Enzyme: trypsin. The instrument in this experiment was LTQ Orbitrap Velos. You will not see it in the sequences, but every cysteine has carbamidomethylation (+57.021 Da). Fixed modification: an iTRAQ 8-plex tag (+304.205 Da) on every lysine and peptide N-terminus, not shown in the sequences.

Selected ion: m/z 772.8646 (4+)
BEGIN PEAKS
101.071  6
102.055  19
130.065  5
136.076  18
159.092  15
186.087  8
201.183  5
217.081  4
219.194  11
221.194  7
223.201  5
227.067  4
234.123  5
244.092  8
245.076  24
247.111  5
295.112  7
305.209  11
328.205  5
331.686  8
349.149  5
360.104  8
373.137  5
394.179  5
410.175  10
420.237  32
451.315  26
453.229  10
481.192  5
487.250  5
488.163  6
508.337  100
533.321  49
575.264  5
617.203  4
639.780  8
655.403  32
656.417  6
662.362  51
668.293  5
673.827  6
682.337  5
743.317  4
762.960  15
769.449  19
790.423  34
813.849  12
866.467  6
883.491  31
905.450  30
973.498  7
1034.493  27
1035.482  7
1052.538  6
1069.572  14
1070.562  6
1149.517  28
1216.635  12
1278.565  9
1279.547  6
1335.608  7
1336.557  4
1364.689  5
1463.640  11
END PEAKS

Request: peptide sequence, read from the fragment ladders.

Precursor: m/z 772.8646; charge: 4+; neutral mass: 3087.429 Da.

In the y series, reading runs from the C-terminus and begins at water plus a proton (19.018):
y1 451.315: +432.297 = K(+304.21)
y2 508.337: +57.022 = G
y3 655.403: +147.066 = F
y4 769.449: +114.046 = N
y5 883.491: +114.042 = N
y6 1069.572: +186.081 = W
y7 1216.635: +147.063 = F
Subtract the last y ion from the whole peptide (MH+): 1871.80 = a gap that this step does not resolve

Here is the b series, read from the N-terminus and starting from a proton (1.007):
b1 420.237: +419.230 = D with the terminal +304.21
b2 533.321: +113.084 = L/I
b3 662.362: +129.041 = E
b4 790.423: +128.061 = Q
b5 905.450: +115.027 = D
b6 1034.493: +129.043 = E
b7 1149.517: +115.024 = D
b8 1278.565: +129.048 = E
b10 1463.640: +185.075 = a gap consistent with A + N, or G + Q

Across the two ladders, b 1463.640 to the complement of y 1216.635: 409.17 = a gap that this step does not resolve

Reading, N- to C-terminus: DLEQDEDE<185.075><409.17>FWNNFGK (unresolved stretches are given as masses). L stands for leucine or isoleucine, which have the same mass.

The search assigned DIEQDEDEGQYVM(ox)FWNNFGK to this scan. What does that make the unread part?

GQ accounts for the 185.075 gap (calc. 185.080).
YVM(ox) accounts for the 409.17 gap (calc. 409.167).
Total: 3087.438 Da calculated, 3087.429 Da from the precursor.

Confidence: secure
Fragment matches: 101.071 is immonium Q; 102.055 is immonium E; 136.076 is immonium Y; 159.092 is immonium W; 186.087 is internal-GQ; 217.081 is internal-DE-CO; 227.067 is internal-DE-H2O; 244.092 is internal-QD; 245.076 is internal-DE; 247.111 is internal-VM(ox); 295.112 is internal-M(ox)F; 305.209 is whole tag; 328.205 is y3++; 349.149 is internal-GQY; 360.104 is internal-DED; 373.137 is internal-EQD; 394.179 is internal-VM(ox)F; 410.175 is internal-YVM(ox); 420.237 is b1; 451.315 is y1; 481.192 is internal-M(ox)FW; 488.163 is internal-QDED; 508.337 is y2; 533.321 is b2; 655.403 is y3; 662.362 is b3; 673.827 is y8-NH3++; 682.337 is y8++; 769.449 is y4; 790.423 is b4; 866.467 is y5-NH3; 883.491 is y5; 905.450 is b5; 1034.493 is b6; 1052.538 is y6-NH3; 1069.572 is y6; 1149.517 is b7; 1216.635 is y7; 1278.565 is b8; 1463.640 is b10